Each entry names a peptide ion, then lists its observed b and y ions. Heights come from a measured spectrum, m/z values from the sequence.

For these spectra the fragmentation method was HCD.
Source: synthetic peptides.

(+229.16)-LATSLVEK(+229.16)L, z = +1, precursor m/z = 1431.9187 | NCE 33
343.254 230 b1
414.291 230 b2
489.360 649 y2
515.339 250 b3
602.371 519 b4
618.402 609 y3
715.455 779 b5
717.471 380 y4
814.524 869 b6
830.555 200 y5
917.587 250 y6
943.566 709 b7
1018.635 230 y7
1089.672 320 y8
1300.824 999 b8

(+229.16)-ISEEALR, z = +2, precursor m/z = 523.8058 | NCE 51
175.119 999 y1
288.203 80 y2
343.254 280 b1
359.240 160 y3
430.286 240 b2
488.283 100 y4
559.329 490 b3
617.325 10 y5
688.371 430 b4
704.357 70 y6
759.409 60 b5

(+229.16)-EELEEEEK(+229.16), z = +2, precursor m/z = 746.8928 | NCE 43
359.213 649 b1
376.276 430 y1
488.255 999 b2
505.318 260 y2
601.339 340 b3
634.361 150 y3
730.382 470 b4
763.404 150 y4
859.425 270 b5
892.446 80 y5
988.467 170 b6
1005.530 70 y6
1117.510 70 b7
1134.573 80 y7

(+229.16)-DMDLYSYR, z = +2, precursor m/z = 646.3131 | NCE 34
175.119 549 y1
338.182 70 y2
345.197 270 b1
425.214 60 y3
476.238 90 b2
588.278 60 y4
591.265 999 b3
701.362 849 y5
704.349 500 b4
816.389 80 y6
867.412 320 b5
947.429 300 y7
954.444 300 b6
1117.507 90 b7

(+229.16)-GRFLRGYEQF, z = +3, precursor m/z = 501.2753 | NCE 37
166.086 575 y1
222.150 246 b2²⁺
287.192 96 b1
430.277 68 b5²⁺
458.788 55 b6²⁺
540.319 68 b7²⁺
590.361 27 b3
604.841 999 b8²⁺
668.870 219 b9²⁺
703.445 41 b4
912.457 55 y7
1059.526 68 y8

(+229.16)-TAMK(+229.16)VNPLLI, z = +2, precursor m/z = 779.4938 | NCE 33
245.186 30 y2
331.218 30 b1
402.255 20 b2
455.323 40 y4
495.315 80 b5²⁺
533.295 10 b3
552.336 519 b6²⁺
578.870 10 y8²⁺
600.862 200 b7²⁺
657.404 999 b8²⁺
713.946 749 b9²⁺
890.553 20 b4
989.622 30 b5
1103.665 90 b6
1156.733 20 y8
1227.770 10 y9

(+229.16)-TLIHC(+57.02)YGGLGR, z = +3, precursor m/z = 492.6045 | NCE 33
175.119 90 y1
232.140 40 y2
331.218 100 b1
347.726 260 b4²⁺
391.684 40 y7²⁺
402.246 60 y4
427.741 190 b5²⁺
444.302 529 b2
459.267 529 y5
460.214 150 y8²⁺
509.273 20 b6²⁺
537.784 20 b7²⁺
557.386 999 b3
566.295 50 b8²⁺
622.331 569 y6
651.347 10 b10²⁺
694.445 180 b4
782.361 549 y7
919.420 70 y8